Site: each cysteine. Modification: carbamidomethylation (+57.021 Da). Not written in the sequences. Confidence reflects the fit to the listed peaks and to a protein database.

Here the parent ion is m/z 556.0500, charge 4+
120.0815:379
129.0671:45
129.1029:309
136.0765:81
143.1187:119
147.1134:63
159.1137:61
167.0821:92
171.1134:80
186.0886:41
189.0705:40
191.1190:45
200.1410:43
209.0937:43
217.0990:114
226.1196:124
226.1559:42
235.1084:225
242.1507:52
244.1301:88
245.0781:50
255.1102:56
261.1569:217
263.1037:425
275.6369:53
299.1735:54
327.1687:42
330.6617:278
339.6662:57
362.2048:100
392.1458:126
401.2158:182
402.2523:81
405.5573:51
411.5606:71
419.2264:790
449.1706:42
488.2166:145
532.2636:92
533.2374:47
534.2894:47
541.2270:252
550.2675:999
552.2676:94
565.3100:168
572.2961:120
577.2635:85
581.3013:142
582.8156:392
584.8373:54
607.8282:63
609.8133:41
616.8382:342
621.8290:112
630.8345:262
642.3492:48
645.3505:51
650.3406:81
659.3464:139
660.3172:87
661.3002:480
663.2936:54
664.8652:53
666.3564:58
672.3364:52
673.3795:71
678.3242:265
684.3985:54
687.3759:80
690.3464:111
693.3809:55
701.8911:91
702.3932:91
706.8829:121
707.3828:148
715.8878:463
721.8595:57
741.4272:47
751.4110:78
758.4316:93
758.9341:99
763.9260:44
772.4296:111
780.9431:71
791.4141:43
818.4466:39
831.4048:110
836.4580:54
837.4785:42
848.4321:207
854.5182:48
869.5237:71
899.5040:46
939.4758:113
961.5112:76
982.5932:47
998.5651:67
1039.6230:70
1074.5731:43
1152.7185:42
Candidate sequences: {"FDEGKLKAGQSVIGLQMGTNK": "99%"}
Mods: none
Chemical formula: C96H161N27O31S
Monoisotopic mass: 2220.1573 Da
Mass error: +6.1 ppm
Backbone bonds with an ion: 16 of 20
Protein: Calponin-3 (CNN3, Q15417)
Order not fixed by the main ion series: F1-D2, A8-S11
What each peak is:
147.1134	y1+
261.1569	y2+
362.2048	y3+
419.2264	y4+
550.2675	y5+
275.6369	y5++
678.3242	y6+
339.6662	y6++
791.4141	y7+
848.4321	y8+
961.5112	y9+
263.1037	b2+
392.1458	b3+
449.1706	b4+
577.2635	b5+
690.3464	b6+
818.4466	b7+
581.3013	b11++
630.8345	b12++
687.3759	b13++
715.8878	b14++
772.4296	b15++
836.4580	b16++
129.1029	y1-H2O+
244.1301	y2-NH3+
401.2158	y4-H2O+
533.2374	y5-NH3+
660.3172	y6-H2O+
661.3002	y6-NH3+
330.6617	y6-H2O++
831.4048	y8-NH3+
565.3100	y11-H2O++
672.3364	b6-H2O+
572.2961	b11-H2O++
621.8290	b12-H2O++
706.8829	b14-H2O++
235.1084	a2+
129.0671	int. AG
143.1187	int. IG-CO
171.1134	int. IG
186.0886	int. GQ
189.0705	int. MG
200.1410	int. KA
242.1507	int. LQ
245.0781	int. DE
299.1735	int. GLQ
120.0815	Imm-F
707.3828	b14-H2O++ iso1

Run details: The sample was sourced from Homo sapiens. Proteolysis: trypsin. MS/MS fragmentation: HCD.